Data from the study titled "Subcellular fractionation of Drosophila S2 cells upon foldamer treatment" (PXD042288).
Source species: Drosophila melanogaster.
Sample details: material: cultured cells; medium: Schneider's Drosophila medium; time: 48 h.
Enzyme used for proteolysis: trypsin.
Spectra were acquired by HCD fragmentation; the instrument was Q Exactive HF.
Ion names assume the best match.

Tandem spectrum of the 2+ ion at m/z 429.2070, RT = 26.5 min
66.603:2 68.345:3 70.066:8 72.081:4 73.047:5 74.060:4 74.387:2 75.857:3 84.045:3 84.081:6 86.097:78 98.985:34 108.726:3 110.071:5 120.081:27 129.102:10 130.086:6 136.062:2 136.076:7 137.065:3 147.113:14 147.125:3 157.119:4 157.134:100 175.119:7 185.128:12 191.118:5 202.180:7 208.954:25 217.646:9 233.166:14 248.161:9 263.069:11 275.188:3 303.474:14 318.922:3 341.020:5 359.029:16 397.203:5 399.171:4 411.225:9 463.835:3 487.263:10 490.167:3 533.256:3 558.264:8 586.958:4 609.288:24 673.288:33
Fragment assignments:
147.113: y1 +K
248.161: y2 +T
411.225: y3 +Y
558.264: y4 +M(ox)
673.288: y5 +D
185.128: b2 +AI
129.102: y1-H2O
130.086: y1-NH3
609.288: y5-CH4SO
157.134: a2
263.069: int. DM(ox)
74.060: immonium T
84.081: immonium K-NH3
86.097: immonium L/I
136.076: immonium Y
Ranking:
1. AIDM(ox)YTK (prob. 99%)
Molecular formula: C37H60N8O13S | Theoretical neutral mass: 856.4001 Da | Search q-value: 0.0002 | Source protein: protein-serine/threonine phosphatase (PpD3, Q9VH81) | Order not fixed by the main ion series: A1-I2